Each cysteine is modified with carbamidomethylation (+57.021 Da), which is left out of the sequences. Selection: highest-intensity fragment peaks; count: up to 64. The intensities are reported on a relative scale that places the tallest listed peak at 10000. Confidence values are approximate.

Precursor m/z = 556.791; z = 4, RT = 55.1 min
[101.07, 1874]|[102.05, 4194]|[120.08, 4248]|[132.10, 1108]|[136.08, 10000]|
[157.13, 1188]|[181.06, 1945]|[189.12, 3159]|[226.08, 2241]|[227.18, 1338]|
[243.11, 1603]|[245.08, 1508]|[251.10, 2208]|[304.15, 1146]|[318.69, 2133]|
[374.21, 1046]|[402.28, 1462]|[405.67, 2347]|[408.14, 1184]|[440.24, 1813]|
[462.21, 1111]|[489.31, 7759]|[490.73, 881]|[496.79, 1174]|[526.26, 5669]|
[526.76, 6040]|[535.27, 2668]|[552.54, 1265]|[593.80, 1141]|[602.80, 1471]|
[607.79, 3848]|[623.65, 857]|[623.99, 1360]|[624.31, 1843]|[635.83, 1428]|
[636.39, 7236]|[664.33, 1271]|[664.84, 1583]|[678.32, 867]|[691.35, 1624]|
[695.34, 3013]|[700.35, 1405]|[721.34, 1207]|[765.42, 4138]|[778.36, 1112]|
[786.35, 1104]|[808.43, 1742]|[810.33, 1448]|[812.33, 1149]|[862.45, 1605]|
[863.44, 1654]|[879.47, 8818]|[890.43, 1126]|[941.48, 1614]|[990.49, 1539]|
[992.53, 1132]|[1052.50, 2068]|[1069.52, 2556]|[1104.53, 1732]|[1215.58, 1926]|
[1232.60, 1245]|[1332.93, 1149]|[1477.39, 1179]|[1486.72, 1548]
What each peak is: y3 = 402.28, y4 = 489.31, y5 = 636.39, y5 2+ = 318.69, y6 = 765.42, y7 = 879.47, y7 2+ = 440.24, y8 = 992.53, y8 2+ = 496.79, y10 2+ = 635.83, y11 2+ = 700.35, y15 3+ = 623.65, b2 = 243.11, b9 = 1069.52, b9 2+ = 535.27, b10 = 1232.60, y6-H2O 2+ = 374.21, y7-NH3 = 862.45, y11-H2O 2+ = 691.35, b2-NH3 = 226.08, b5-NH3 = 624.31, b6-NH3 = 695.34, b7-NH3 = 808.43, b9-NH3 = 1052.50, b9-H2O 2+ = 526.26, b9-NH3 2+ = 526.76, b10-NH3 = 1215.58, b10-H2O 2+ = 607.79, b11-H2O 2+ = 664.33, b11-NH3 2+ = 664.84, b12-H2O 2+ = 721.34, a1 = 101.07, precursor-NH3 4+ = 552.54, int(ED) = 245.08, int(EDY) = 408.14, immonium E = 102.05, immonium F = 120.08, immonium Y = 136.08
Suggested sequence: QNLERAIEDYINEFSVRK, 99%
Modifications: none
Calculated monoisotopic mass: 2223.1284 Da
Share of listed intensity explained: 74%
Protein's organism: Homo sapiens
Residues whose order the peaks leave open: Q1-N2, E4-I7, V16-K18

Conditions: Species of origin: Homo sapiens. Peptides were generated by digestion with trypsin. Fragmentation type: HCD.